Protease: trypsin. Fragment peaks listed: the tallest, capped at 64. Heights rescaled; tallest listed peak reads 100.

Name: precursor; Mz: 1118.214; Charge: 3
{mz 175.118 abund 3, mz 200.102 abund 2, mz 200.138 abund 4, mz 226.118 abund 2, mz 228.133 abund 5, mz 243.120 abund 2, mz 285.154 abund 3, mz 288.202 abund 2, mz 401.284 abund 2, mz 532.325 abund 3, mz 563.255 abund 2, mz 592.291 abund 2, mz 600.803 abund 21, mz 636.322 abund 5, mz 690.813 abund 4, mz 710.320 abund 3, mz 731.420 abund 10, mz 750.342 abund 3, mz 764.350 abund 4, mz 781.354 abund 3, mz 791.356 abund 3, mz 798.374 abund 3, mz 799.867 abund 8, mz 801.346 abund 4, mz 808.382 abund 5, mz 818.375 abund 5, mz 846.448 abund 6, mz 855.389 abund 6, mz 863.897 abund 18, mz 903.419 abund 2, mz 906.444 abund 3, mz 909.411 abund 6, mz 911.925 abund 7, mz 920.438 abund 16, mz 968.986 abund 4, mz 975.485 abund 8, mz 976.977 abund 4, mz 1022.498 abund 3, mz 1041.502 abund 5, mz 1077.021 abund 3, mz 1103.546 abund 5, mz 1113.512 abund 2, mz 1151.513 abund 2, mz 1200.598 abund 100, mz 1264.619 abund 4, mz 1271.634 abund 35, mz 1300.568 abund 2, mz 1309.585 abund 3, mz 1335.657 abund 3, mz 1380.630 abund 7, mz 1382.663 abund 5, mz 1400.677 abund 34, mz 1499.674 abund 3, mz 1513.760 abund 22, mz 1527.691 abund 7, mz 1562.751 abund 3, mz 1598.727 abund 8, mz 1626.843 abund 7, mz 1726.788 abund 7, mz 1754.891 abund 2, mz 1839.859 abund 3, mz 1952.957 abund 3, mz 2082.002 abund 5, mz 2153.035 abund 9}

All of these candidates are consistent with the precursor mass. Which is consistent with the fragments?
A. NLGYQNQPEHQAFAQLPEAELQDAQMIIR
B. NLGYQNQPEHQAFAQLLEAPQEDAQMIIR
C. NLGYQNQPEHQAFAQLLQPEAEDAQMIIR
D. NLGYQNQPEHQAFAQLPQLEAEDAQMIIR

B
Compare the matched b and y ions: 24 for A, 36 for B, 27 for C and 25 for D.

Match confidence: secure, 99%
Peak annotations: 175.12 (y1); 200.10 (internal-QA); 200.14 (a2); 226.12 (internal-QP); 228.13 (b2); 285.15 (b3); 288.20 (y2); 401.28 (y3); 532.33 (y4); 563.26 (internal-PEHQA); 592.29 (y10-NH3++); 600.80 (y10++); 636.32 (y11++); 690.81 (b12++); 710.32 (internal-PEHQAF); 731.42 (y6); 764.35 (b13++); 791.36 (b14-NH3++); 799.87 (b14++); 801.35 (b7-NH3); 818.38 (b7); 846.45 (y7); 855.39 (b15-NH3++); 863.90 (b15++); 911.93 (b16-NH3++); 920.44 (b16++); 975.49 (y8); 976.98 (b17++); 1041.50 (b18++); 1077.02 (b19++); 1103.55 (y9); 1200.60 (y10); 1271.63 (y11); 1309.59 (b11); 1380.63 (b12); 1382.66 (y12-H2O); 1400.68 (y12); 1513.76 (y13); 1527.69 (b13); 1598.73 (b14); 1626.84 (y14); 1726.79 (b15); 1754.89 (y15); 1839.86 (b16); 1952.96 (b17); 2082.00 (b18); 2153.04 (b19)